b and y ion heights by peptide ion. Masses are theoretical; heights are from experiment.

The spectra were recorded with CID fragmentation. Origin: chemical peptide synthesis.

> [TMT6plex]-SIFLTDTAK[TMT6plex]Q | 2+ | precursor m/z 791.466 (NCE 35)
* 317.202 [35] (b1)
* 430.286 [43] (b2)
* 504.334 [22] (y2)
* 575.371 [12] (y3)
* 576.827 [12] (y8 2+)
* 577.355 [55] (b3)
* 633.369 [2] (y9 2+)
* 676.419 [100] (y4)
* 690.439 [43] (b4)
* 892.494 [45] (y6)
* 906.513 [67] (b6)
* 1005.578 [20] (y7)
* 1007.561 [30] (b7)
* 1078.598 [8] (b8)
* 1152.646 [20] (y8)
* 1265.730 [5] (y9)

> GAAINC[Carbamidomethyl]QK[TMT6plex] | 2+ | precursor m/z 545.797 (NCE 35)
* 200.103 [14] (b3)
* 313.187 [19] (b4)
* 376.276 [64] (y1)
* 389.708 [36] (y4 2+)
* 427.230 [14] (b5)
* 446.250 [40] (y5 2+)
* 481.768 [56] (y6 2+)
* 504.334 [54] (y2)
* 517.287 [3] (y7 2+)
* 587.261 [13] (b6)
* 664.365 [57] (y3)
* 715.319 [12] (b7)
* 778.408 [100] (y4)
* 891.492 [4] (y5)

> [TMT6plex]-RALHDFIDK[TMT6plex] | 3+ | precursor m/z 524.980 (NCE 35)
* 354.229 [8] (b4 2+)
* 376.276 [19] (y1)
* 411.743 [100] (b5 2+)
* 457.308 [1] (b2)
* 485.277 [13] (b6 2+)
* 491.303 [19] (y2)
* 502.274 [3] (y6 2+)
* 541.819 [7] (b7 2+)
* 570.393 [2] (b3)
* 594.335 [1] (y8 2+)
* 599.333 [21] (b8 2+)
* 604.387 [12] (y3)
* 707.451 [7] (b4)
* 751.455 [32] (y4)
* 822.478 [2] (b5)
* 866.482 [5] (y5)

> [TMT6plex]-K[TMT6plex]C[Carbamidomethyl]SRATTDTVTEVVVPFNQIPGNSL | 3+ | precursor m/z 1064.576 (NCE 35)
* 487.251 [24] (y5)
* 581.842 [1] (b6 2+)
* 600.335 [11] (y6)
* 689.879 [10] (b8 2+)
* 740.403 [1] (b9 2+)
* 789.937 [5] (b10 2+)
* 834.491 [1] (b3)
* 840.461 [2] (b11 2+)
* 842.437 [4] (y8)
* 904.982 [16] (b12 2+)
* 954.517 [30] (b13 2+)
* 989.505 [3] (y9)
* 990.592 [3] (b4)
* 1004.051 [92] (b14 2+)
* 1053.585 [17] (b15 2+)
* 1086.558 [21] (y10)
* 1175.646 [4] (b17 2+)
* 1185.626 [8] (y11)
* 1232.667 [4] (b18 2+)
* 1284.695 [1] (y12)
* 1296.696 [17] (b19 2+)
* 1353.239 [100] (b20 2+)
* 1378.751 [3] (b8)